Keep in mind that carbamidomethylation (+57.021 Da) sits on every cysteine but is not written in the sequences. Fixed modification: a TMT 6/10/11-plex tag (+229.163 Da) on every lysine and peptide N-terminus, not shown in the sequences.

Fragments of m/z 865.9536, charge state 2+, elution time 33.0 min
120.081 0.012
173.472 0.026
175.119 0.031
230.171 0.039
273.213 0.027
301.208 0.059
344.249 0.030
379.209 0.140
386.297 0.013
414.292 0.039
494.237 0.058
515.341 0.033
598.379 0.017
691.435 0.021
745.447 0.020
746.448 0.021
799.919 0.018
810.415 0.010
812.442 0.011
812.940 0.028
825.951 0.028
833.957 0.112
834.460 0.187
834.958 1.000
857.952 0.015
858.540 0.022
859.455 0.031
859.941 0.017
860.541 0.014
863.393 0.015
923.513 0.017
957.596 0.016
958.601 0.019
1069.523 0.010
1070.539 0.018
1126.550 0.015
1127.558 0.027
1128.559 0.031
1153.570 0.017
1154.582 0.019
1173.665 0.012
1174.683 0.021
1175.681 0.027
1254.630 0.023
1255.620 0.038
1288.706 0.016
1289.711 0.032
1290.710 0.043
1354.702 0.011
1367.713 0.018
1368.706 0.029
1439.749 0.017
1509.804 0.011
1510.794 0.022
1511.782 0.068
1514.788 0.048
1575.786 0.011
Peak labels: precursor-CH4SO²⁺ 13C (834.460); y3 (379.209); precursor-CH4SO²⁺ (833.957); b1 (301.208); y4 (494.237); b2 (414.292); cleaved tag (230.171); b3 (515.341); y1 (175.119); a1 (273.213); b5-CH4SO (745.447); b4-CH4SO (598.379); b10-CH4SO (1288.706); b7-CH4SO (957.596); a2 (386.297); Imm-F (120.081); b9-CH4SO (1173.665); y9 (1069.523)
Peptide candidates:
  ALTM[Oxidation]FLVTDDGFR | 99%
Modified residues: oxidation on M4
Precursor mass error: +0.8 ppm
Intensity explained: 31%
Bond coverage: 7 of 12
Protein match: FAS1 domain-containing protein (CHLRE_09g394200v5, A0A2K3DDA0)
Precursor neutral mass: 1729.893 Da

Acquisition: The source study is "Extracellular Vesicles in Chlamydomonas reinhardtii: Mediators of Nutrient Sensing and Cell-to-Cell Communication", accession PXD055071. The sample is from Chlamydomonas reinhardtii. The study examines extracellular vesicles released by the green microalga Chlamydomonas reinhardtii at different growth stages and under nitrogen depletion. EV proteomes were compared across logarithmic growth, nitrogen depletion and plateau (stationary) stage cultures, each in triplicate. Digestion: trypsin. Measured on Orbitrap Fusion (HCD).